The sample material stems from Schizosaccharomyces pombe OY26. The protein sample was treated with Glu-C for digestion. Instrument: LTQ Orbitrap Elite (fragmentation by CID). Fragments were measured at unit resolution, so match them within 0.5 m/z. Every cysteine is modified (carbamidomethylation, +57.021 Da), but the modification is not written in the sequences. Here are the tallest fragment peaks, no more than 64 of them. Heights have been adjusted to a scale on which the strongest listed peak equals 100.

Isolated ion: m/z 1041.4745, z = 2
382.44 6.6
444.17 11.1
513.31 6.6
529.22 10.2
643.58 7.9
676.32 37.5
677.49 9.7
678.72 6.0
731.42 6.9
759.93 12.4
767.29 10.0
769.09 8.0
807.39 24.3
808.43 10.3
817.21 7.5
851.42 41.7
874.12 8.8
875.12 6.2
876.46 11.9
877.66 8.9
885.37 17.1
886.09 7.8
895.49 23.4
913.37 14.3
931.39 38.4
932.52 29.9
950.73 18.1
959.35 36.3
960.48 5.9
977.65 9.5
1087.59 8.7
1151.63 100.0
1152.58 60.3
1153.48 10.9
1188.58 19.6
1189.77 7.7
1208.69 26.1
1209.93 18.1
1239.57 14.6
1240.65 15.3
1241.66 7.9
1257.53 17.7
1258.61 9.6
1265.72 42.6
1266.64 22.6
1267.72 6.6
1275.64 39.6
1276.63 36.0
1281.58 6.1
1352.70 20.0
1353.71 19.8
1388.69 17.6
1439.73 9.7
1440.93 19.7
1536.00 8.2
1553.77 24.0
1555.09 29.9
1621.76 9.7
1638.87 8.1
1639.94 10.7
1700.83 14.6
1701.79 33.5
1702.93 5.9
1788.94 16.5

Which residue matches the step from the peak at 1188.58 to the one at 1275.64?
Subtraction gives 87.06, which matches the residue mass of serine (S) (87.03).

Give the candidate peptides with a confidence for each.
[Acetyl]-SSQVSYLSTRGGSSNFSFE (99%)

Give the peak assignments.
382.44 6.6 [?]
444.17 11.1 [b4]
513.31 6.6 [b5-18]
529.22 10.2 [y4]
643.58 7.9 [?]
676.32 37.5 [b6-18]
677.49 9.7 [b6-18 iso1]
678.72 6.0 [?]
731.42 6.9 [?]
759.93 12.4 [?]
767.29 10.0 [?]
769.09 8.0 [?]
807.39 24.3 [b7]
808.43 10.3 [b7 iso1]
817.21 7.5 [y7]
851.42 41.7 [?]
874.12 8.8 [?]
875.12 6.2 [?]
876.46 11.9 [b8-18]
877.66 8.9 [?]
885.37 17.1 [?]
886.09 7.8 [?]
895.49 23.4 [?]
913.37 14.3 [y9-18]
931.39 38.4 [y9]
932.52 29.9 [?]
950.73 18.1 [?]
959.35 36.3 [?]
960.48 5.9 [?]
977.65 9.5 [?]
1087.59 8.7 [y10]
1151.63 100.0 [b10]
1152.58 60.3 [b10 iso1]
1153.48 10.9 [?]
1188.58 19.6 [y11]
1189.77 7.7 [y11 iso1]
1208.69 26.1 [b11]
1209.93 18.1 [?]
1239.57 14.6 [?]
1240.65 15.3 [?]
1241.66 7.9 [?]
1257.53 17.7 [y12-18]
1258.61 9.6 [?]
1265.72 42.6 [b12]
1266.64 22.6 [b12 iso1]
1267.72 6.6 [?]
1275.64 39.6 [y12]
1276.63 36.0 [y12 iso1]
1281.58 6.1 [?]
1352.70 20.0 [b13]
1353.71 19.8 [b13 iso1]
1388.69 17.6 [y13]
1439.73 9.7 [b14]
1440.93 19.7 [?]
1536.00 8.2 [?]
1553.77 24.0 [b15]
1555.09 29.9 [?]
1621.76 9.7 [y15-17]
1638.87 8.1 [y15]
1639.94 10.7 [?]
1700.83 14.6 [b16]
1701.79 33.5 [?]
1702.93 5.9 [?]
1788.94 16.5 [?]

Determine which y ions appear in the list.
y4, y7, y9, y10, y11, y12, y13 and y15.

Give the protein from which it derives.
Threonine synthase (thrc, Q42598), residues 2 to 20.